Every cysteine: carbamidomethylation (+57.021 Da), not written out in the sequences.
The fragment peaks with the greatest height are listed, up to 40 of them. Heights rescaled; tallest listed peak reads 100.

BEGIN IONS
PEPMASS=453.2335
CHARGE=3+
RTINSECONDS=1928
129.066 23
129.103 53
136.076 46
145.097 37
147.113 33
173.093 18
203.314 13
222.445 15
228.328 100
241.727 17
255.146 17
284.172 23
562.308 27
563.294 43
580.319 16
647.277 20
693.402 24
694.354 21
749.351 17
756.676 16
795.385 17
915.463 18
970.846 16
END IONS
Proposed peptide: GATASNYLQPAHK 0.90
Chemical formula: C59H92N18O19; Calculated monoisotopic mass: 1356.6786 Da; Precursor error: +0.0 ppm; Cleavages seen: 5 of 12; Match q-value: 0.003; Neutral mass: 1356.679 Da; Residues the ladder does not order: G1-A2, T3-Y7, Q9-A11
Interpreted peaks: 147.11 is y1; 284.17 is y2; 580.32 is y5; 693.40 is y6; 129.07 is b2; 129.10 is y1-H2O; 563.29 is y5-NH3; 647.28 is b7-H2O; 136.08 is imm(Y)

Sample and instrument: Origin (species): Kingella kingae PYKK081. Sample details: strain: KK03; genotype: wild type; material: purified type IV pili; medium: chocolate agar. The proteins were cleaved with trypsin. The spectra were recorded on Orbitrap Exploris 480.